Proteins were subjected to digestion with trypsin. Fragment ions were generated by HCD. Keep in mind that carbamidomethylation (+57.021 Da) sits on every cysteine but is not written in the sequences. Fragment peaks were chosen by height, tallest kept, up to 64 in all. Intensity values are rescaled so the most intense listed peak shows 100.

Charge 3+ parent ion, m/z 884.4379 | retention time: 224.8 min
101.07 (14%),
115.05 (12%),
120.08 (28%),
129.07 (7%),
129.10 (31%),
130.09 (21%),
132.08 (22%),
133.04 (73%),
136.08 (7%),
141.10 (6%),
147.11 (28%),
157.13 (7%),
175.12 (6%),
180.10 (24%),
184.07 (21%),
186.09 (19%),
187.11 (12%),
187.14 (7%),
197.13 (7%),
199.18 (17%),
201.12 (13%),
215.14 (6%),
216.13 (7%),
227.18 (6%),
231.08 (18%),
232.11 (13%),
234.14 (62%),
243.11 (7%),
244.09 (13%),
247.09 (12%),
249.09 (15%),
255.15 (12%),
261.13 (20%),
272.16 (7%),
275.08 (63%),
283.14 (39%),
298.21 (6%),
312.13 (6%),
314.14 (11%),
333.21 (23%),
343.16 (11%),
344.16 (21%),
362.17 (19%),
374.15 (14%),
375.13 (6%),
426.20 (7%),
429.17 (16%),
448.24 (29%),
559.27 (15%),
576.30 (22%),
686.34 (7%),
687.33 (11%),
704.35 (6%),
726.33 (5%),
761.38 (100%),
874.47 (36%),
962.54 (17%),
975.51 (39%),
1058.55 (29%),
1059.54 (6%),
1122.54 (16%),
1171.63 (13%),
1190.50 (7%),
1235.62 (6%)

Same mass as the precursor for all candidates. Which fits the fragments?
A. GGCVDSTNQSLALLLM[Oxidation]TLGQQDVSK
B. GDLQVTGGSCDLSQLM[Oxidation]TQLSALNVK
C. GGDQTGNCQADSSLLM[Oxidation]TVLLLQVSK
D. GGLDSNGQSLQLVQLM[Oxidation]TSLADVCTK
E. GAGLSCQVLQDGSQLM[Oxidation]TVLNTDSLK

Option A, GGCVDSTNQSLALLLM[Oxidation]TLGQQDVSK.

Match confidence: 99%
Peak identities:
mz,ion
101.07,immonium Q
115.05,b2
129.10,y1-H2O
130.09,y1-NH3
133.04,immonium C(cam)
147.11,y1
186.09,int GQ
187.11,int VS
187.14,int TL-CO
197.13,int TL-H2O
199.18,int LL-CO
201.12,int SL
215.14,int TL
216.13,y2-H2O
227.18,int LL
231.08,int M[Oxidation]T-H2O
234.14,y2
243.11,int NQ
244.09,int QD
247.09,a3
249.09,int M[Oxidation]T
261.13,int LM[Oxidation]
272.16,int SLA
275.08,b3
298.21,int LAL
314.14,int GQQ
333.21,y3
343.16,int QDV
344.16,y6-NH3(2+)
362.17,int LM[Oxidation]T
374.15,b4
375.13,int CVD
429.17,int GQQD
448.24,y4
559.27,y5-NH3
576.30,y5
686.34,y6-H2O
687.33,y6-NH3
704.35,y6
761.38,y7
874.47,y8
975.51,y9
1122.54,y10
1171.63,y11-CH4SO
1190.50,b12
1235.62,y11